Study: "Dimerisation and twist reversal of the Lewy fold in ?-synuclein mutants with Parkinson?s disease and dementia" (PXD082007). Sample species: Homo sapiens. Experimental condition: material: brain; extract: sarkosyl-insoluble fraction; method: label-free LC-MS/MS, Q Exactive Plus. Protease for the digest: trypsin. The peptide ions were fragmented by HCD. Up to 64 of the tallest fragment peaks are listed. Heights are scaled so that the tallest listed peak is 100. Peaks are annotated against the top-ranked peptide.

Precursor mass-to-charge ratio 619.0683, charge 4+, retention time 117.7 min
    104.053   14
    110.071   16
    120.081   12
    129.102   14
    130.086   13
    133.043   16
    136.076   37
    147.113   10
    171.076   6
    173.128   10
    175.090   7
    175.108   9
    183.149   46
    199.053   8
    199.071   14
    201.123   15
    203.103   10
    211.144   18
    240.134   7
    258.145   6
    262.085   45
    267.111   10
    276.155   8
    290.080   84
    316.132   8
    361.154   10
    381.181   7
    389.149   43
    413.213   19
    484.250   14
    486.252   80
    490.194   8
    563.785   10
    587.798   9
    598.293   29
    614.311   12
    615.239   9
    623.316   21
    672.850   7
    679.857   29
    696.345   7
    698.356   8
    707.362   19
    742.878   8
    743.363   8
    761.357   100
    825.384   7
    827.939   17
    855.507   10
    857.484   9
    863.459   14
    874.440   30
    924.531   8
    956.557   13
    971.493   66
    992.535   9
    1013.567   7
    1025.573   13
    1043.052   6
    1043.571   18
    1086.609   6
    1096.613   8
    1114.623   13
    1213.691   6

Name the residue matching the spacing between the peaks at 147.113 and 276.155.
Gap: 129.042 | Match: glutamate (E) | Residue mass: 129.043

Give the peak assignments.
147.113: y1
276.155: y2
413.213: y3
484.250: y4
598.293: y5
761.357: y6
381.181: y6 2+
874.440: y7
971.493: y8
486.252: y8 2+
992.535: y19 2+
1043.052: y20 2+
290.080: b2
389.149: b3
490.194: b4
587.798: b11 2+
623.316: b12 2+
672.850: b13 2+
129.102: y1-H2O
130.086: y1-NH3
258.145: y2-H2O
614.311: b12-H2O 2+
707.362: b14-H2O 2+
742.878: b15-H2O 2+
133.043: a1
262.085: a2
361.154: a3
173.128: VT-CO internal
183.149: PI-CO internal
201.123: VT internal
211.144: PI internal
267.111: HE internal
696.345: PIYNAH internal
110.071: immonium H
136.076: immonium Y

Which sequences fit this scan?
  C[+57.0215]EVTSGTLRIGAVSAPIYNAHEK (near certain)